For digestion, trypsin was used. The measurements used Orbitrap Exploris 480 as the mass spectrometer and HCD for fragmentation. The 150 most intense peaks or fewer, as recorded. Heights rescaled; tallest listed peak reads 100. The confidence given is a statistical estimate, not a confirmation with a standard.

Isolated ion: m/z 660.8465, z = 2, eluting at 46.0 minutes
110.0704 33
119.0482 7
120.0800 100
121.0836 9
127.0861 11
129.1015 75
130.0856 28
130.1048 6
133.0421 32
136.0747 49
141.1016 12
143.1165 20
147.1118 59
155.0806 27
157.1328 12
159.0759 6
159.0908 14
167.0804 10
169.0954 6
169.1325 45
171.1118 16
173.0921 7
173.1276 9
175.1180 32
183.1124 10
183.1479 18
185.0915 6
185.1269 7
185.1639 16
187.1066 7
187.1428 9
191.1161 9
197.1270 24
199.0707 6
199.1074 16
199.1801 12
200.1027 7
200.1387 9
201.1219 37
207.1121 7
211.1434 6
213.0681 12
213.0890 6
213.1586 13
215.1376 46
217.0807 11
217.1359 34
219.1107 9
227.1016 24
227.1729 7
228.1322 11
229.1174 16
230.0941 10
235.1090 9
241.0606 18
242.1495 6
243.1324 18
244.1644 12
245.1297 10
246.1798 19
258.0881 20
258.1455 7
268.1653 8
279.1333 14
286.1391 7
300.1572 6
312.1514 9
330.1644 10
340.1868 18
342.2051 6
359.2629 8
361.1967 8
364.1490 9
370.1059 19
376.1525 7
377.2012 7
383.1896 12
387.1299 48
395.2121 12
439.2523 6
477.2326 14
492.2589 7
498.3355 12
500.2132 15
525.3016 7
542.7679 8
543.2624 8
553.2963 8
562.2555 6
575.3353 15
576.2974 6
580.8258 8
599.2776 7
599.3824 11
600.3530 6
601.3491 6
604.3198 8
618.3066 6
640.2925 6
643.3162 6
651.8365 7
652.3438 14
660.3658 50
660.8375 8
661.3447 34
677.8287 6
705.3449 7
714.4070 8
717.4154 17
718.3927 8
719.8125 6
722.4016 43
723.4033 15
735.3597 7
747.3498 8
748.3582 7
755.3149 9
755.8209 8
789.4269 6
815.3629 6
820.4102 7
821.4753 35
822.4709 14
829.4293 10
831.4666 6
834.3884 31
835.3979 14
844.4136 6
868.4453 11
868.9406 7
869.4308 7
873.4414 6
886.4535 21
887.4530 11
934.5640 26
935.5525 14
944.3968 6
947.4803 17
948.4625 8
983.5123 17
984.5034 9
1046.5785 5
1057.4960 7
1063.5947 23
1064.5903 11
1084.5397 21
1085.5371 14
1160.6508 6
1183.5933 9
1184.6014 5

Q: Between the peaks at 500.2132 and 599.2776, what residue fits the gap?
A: A residue mass of 99.0684, that of valine (V), matches the observed gap of 99.0644.

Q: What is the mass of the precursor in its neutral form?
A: 1319.678 Da, found by subtracting 1.00728 from the m/z and multiplying the difference by 2.

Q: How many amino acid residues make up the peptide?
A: 11 amino acid residues.

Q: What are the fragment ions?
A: 147.1118: y1, 246.1798: y2, 359.2629: y3, 575.3353: y5, 722.4016: y6, 821.4753: y7, 1063.5947: y9, 1160.6508: y10, 580.8258: y10^2, 258.0881: b2, 387.1299: b3, 500.2132: b4, 599.2776: b5, 129.1015: y1-H2O, 130.0856: y1-NH3, 1046.5785: y9-NH3, 815.3629: b7-H2O, 1057.4960: b9-H2O, 133.0421: a1, 230.0941: a2, 651.8365: precursor-H2O^2, 660.8375: precursor^2, 312.1514: SEL-H2O internal, 330.1644: SEL internal, 340.1868: PEL internal, 364.1490: FSE internal, 439.2523: PELV internal, 477.2326: FSEL internal, 120.0800: imm. F, 121.0836: imm. F+i, 130.1048: y1-H2O+i, 723.4033: y6+i, 1064.5903: y9+i

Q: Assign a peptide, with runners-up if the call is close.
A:
#1 C[Carbamidomethyl]PELVFSELVK (99%)

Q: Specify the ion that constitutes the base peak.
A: The peak at m/z 120.0800 is assigned to imm. F, which represents the immonium ion of phenylalanine.